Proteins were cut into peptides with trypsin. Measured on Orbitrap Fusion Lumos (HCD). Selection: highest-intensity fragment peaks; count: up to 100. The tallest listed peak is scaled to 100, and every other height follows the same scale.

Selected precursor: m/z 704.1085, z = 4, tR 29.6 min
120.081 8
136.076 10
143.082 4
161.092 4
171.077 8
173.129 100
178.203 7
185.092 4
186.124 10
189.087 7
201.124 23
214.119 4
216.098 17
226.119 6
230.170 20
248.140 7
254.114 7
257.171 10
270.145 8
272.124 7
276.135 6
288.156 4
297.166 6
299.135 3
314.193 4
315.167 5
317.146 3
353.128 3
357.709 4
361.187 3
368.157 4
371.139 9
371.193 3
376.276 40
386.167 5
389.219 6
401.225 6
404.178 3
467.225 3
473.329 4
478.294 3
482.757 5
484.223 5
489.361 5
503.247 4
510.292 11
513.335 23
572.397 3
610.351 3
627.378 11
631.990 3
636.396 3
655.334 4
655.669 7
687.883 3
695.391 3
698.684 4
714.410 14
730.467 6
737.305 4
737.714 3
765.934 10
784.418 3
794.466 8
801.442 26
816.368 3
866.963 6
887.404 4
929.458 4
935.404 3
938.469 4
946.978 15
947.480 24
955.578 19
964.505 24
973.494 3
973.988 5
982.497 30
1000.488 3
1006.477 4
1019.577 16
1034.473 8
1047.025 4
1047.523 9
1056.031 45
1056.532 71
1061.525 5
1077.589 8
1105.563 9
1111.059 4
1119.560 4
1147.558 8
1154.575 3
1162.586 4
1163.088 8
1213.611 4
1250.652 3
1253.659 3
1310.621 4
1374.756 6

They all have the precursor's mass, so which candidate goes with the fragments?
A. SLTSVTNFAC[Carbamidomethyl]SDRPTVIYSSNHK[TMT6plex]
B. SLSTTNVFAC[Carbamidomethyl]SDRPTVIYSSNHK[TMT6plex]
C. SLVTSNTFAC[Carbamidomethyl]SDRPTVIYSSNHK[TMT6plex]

Answer: B, SLSTTNVFAC[Carbamidomethyl]SDRPTVIYSSNHK[TMT6plex]. Totals of matched b and y ions: 21 for A, 24 for B and 21 for C.

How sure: firm
Labelled peaks: 376.276 y1, 513.335 y2, 257.171 y2^2+, 627.378 y3, 314.193 y3^2+, 714.410 y4, 357.709 y4^2+, 801.442 y5, 401.225 y5^2+, 964.505 y6, 482.757 y6^2+, 1077.589 y7, 1374.756 y10, 687.883 y10^2+, 765.934 y11^2+, 866.963 y13^2+, 946.978 y14^2+, 982.497 y15^2+, 655.334 y15^3+, 1056.031 y16^2+, 1105.563 y17^2+, 1162.586 y18^2+, 201.124 b2, 288.156 b3, 610.351 y3-NH3, 784.418 y5-NH3, 947.480 y6-NH3, 938.469 y14-NH3^2+, 973.494 y15-H2O^2+, 973.988 y15-NH3^2+, 1047.025 y16-H2O^2+, 1047.523 y16-NH3^2+, 270.145 b3-H2O, 371.193 b4-H2O, 173.129 a2, 161.092 int. ST-CO, 171.077 int. ST-H2O, 186.124 int. NV-CO, 189.087 int. ST, 214.119 int. NV, 216.098 int. TN, 299.135 int. TTN-H2O, 315.167 int. TNV, 317.146 int. TTN, 361.187 int. NVF, 404.178 int. STTN, 120.081 F immonium, 136.076 Y immonium, 230.170 intact tag, 655.669 y15^3+ 13C, 1056.532 y16^2+ 13C, 1163.088 y18^2+ 13C